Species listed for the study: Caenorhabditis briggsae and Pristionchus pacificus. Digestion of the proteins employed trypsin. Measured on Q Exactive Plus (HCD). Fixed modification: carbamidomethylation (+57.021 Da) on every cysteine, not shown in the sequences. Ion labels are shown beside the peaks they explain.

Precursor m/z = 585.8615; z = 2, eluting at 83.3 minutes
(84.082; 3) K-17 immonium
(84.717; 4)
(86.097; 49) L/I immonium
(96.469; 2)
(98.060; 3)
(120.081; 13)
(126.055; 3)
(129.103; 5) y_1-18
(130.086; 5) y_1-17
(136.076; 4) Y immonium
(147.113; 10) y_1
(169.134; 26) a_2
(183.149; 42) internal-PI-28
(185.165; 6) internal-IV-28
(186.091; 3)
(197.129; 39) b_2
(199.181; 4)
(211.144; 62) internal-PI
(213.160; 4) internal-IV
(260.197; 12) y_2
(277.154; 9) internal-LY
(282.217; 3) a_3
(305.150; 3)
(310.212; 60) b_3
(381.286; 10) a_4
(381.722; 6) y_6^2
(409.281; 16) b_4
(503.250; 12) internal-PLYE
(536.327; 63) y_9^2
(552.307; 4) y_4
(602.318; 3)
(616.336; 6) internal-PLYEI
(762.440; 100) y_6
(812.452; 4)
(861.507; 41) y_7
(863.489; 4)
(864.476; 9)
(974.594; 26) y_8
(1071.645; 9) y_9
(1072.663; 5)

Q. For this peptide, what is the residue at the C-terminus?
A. Lysine (K)

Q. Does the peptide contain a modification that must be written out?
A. No reportable modification.

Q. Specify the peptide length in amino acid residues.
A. 10 amino acid residues.

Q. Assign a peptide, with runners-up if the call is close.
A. VPIVPLYEIK
Match probability: 0.99
Next best: n/a

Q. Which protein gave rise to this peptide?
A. Helicase (WBGene00104976, A0A2A6BB78, Pristionchus pacificus), residues 257 to 266.

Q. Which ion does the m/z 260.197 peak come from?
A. m/z 260.197: y_2, the last 2 residues (IK), charge 1+.